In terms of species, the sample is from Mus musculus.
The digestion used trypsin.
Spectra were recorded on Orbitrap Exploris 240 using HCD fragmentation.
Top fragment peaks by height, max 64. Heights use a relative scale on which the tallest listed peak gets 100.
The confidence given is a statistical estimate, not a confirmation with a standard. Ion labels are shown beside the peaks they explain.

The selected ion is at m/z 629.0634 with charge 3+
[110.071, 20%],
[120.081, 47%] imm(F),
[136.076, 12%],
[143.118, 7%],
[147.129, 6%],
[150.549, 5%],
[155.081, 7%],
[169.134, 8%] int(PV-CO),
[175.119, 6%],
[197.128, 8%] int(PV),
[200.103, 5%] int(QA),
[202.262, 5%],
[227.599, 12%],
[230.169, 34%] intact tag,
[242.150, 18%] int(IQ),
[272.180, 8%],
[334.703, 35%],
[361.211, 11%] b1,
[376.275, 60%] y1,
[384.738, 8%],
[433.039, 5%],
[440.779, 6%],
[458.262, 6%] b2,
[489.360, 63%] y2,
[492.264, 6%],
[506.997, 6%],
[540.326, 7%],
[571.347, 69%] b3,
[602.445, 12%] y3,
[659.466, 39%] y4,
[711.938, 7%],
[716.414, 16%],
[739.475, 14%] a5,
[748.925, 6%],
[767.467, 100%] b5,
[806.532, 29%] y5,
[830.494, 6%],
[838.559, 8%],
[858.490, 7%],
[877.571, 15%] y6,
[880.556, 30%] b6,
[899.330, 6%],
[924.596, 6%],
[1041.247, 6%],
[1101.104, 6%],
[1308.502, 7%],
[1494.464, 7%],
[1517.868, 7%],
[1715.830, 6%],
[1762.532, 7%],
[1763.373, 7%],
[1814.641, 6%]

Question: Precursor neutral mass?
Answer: Using (m/z − 1.00728) × 3, the mass is 1884.168 Da.

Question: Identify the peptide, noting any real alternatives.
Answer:
1. [+229.1629]-MPIPVIQAFGILK[+229.1629]: 0.99